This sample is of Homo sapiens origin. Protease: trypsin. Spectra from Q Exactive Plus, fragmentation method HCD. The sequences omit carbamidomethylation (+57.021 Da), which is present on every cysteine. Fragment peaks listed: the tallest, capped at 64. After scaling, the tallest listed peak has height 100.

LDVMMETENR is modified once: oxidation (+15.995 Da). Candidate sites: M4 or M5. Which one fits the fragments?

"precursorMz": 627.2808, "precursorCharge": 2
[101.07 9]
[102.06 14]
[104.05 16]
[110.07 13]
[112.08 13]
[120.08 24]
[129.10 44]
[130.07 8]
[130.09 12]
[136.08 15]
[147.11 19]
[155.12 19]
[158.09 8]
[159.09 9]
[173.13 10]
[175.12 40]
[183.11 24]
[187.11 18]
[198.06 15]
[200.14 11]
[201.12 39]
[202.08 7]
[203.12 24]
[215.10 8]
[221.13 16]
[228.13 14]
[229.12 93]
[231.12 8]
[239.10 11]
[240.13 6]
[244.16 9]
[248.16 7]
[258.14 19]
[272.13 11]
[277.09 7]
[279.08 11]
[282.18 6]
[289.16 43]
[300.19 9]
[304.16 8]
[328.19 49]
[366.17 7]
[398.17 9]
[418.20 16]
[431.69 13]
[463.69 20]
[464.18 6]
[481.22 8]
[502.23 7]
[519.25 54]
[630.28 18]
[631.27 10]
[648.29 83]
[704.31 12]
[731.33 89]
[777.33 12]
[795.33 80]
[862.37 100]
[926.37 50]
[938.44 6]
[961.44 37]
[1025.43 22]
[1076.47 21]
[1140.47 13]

The modification lies on M5, hence LDVMM(+15.99)ETENR. The evidence from y6 2+ at 398.17 and y6 at 795.33 fits M5 and not M4.

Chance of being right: 0.99
Explained peaks: 102.06 imm(E), 104.05 imm(M), 158.09 y1-NH3, 175.12 y1, 187.11 int(DV-CO), 201.12 a2, 203.12 int(VM-CO), 215.10 int(DV), 229.12 b2, 231.12 int(VM), 272.13 y2-NH3, 277.09 int(M(+15.99)E), 279.08 int(MM(+15.99)), 289.16 y2, 300.19 a3, 328.19 b3, 366.17 y6-CH4SO 2+, 398.17 y6 2+, 418.20 y3, 431.69 y7-CH4SO 2+, 463.69 y7 2+, 502.23 y4-NH3, 519.25 y4, 630.28 y5-H2O, 648.29 y5, 731.33 y6-CH4SO, 795.33 y6, 862.37 y7-CH4SO, 926.37 y7, 961.44 y8-CH4SO, 1025.43 y8, 1076.47 y9-CH4SO, 1140.47 y9